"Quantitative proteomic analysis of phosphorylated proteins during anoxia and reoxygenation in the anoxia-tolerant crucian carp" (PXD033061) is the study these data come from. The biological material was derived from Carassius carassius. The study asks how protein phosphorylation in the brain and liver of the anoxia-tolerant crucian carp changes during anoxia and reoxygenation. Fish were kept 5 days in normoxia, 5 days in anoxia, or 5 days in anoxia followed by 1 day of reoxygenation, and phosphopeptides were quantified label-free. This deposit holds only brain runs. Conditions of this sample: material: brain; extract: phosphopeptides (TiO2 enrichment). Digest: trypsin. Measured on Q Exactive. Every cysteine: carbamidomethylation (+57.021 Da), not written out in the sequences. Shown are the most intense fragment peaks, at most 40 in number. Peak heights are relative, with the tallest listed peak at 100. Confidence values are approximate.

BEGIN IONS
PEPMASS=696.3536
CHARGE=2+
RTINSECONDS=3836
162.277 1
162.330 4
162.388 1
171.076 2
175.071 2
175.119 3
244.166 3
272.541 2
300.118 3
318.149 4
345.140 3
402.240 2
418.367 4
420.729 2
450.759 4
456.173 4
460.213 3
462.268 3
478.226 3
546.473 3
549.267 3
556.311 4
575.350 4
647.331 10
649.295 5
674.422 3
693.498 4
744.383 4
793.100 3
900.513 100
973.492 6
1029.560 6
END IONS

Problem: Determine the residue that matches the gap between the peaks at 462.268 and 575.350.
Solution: Difference 113.082, in line with leucine or isoleucine (L/I) (residue mass 113.084).

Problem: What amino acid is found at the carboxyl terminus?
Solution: Arginine [R].

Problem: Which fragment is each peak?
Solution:
ion	m/z
y1	175.119
y4	462.268
y5	575.350
y6	674.422
y7++	402.240
y8	900.513
y8++	450.759
y9	1029.560
b2	175.071
b4-H2O	345.140

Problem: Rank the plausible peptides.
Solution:
1. SSSTEPEVLSLSR (0.99)

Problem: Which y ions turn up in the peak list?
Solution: y1, y4, y5, y6, y7, y8 and y9.